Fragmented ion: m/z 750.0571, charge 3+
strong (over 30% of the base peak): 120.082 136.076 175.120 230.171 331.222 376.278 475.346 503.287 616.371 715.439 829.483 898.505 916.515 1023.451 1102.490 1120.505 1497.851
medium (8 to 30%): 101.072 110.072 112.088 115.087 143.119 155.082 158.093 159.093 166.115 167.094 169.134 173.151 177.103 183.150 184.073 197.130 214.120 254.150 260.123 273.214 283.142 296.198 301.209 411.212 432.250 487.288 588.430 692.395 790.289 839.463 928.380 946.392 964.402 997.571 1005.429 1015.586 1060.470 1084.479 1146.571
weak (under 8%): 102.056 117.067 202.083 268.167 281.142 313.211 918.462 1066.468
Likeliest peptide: (+229.16)-AMALVNSVIPPYSDDDRR (prob. 99%)
Modifications: a TMT 6/10/11-plex tag on the N-terminus; Elemental formula: C94[13C]4H159N26[15N]O31S; Precursor mass error: -1.1 ppm; Share of listed intensity explained: 60%; Bond coverage: 13 of 17; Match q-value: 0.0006; Observed mass: 2247.149 Da
Peak labels: y1 175.120, y2 331.222, y2^2+ 166.115, y4^2+ 281.142, y8 1023.451, y9 1120.505, b1 301.209, b2 432.250, b3 503.287, b4 616.371, b5 715.439, b6 829.483, b7 916.515, b8 1015.586, y1-17 158.093, y2-18 313.211, y9-18 1102.490, b7-18 898.505, b8-18 997.571, a1 273.214, int(NS-18) 184.073, int(NS) 202.083, int(VN) 214.120, imm R-17 112.088, imm Y 136.076, tag ion 230.171

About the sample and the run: Sample source (organism): Cupriavidus necator H16. The protease used was trypsin. Data were collected on Q Exactive. The software merged each recognised isotope cluster into one peak at charge 1.